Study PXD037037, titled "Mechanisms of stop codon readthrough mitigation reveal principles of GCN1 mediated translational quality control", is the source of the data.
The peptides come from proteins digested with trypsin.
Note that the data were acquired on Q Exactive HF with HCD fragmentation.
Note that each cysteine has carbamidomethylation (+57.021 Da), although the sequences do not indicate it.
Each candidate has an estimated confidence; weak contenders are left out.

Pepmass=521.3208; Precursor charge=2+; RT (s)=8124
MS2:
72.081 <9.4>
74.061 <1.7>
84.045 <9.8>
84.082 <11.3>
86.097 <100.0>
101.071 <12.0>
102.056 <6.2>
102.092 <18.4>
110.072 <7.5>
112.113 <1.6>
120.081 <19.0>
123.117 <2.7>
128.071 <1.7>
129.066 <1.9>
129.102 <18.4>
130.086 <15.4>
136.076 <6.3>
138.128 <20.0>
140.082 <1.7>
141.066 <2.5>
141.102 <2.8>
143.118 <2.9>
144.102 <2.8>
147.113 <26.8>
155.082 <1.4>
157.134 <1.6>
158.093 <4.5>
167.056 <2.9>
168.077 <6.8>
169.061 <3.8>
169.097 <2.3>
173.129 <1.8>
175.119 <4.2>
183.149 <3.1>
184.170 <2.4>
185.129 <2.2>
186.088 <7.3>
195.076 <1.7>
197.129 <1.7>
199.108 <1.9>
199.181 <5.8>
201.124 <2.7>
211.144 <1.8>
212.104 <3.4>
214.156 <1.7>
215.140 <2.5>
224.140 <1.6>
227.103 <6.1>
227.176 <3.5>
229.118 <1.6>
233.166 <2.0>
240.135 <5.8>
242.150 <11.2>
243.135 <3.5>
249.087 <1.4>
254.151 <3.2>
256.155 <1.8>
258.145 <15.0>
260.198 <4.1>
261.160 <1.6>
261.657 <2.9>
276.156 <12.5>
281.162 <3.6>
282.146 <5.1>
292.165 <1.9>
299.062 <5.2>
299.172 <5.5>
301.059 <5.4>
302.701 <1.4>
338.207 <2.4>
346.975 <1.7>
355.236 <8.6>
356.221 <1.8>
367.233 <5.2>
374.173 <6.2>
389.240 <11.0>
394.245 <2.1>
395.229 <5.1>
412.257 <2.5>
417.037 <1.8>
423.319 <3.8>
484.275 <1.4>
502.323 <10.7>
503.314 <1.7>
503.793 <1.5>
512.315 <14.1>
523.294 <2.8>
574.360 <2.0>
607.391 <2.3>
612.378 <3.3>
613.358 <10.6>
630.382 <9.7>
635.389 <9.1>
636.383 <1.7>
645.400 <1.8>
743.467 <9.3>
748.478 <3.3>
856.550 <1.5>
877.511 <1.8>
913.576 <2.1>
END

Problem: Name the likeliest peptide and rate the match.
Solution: QVALQIIEK - confident, 99%

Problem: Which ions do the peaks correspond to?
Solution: 147.113 = y1 +K; 276.156 = y2 +E; 389.240 = y3 +I; 502.323 = y4 +I; 630.382 = y5 +Q; 743.467 = y6 +L; 913.576 = y8 +VA; 299.172 = b3 +QVA; 412.257 = b4 +L; 129.102 = y1-H2O; 130.086 = y1-NH3; 258.145 = y2-H2O; 612.378 = y5-H2O; 613.358 = y5-NH3; 281.162 = b3-H2O; 282.146 = b3-NH3; 394.245 = b4-H2O; 395.229 = b4-NH3; 635.389 = b6-H2O; 748.478 = b7-H2O; 877.511 = b8-H2O; 101.071 = a1; 512.315 = parent-H2O^2+; 157.134 = internal AL-CO; 185.129 = internal AL; 199.181 = internal II-CO; 214.156 = internal LQ-CO; 215.140 = internal IE-CO; 227.176 = internal II; 242.150 = internal LQ; 243.135 = internal IE; 338.207 = internal IIE-H2O; 355.236 = internal LQI; 356.221 = internal IIE; 484.275 = internal QIIE; 72.081 = V immonium; 84.045 = E-H2O immonium; 84.082 = K-NH3 immonium; 86.097 = L/I immonium; 102.056 = E immonium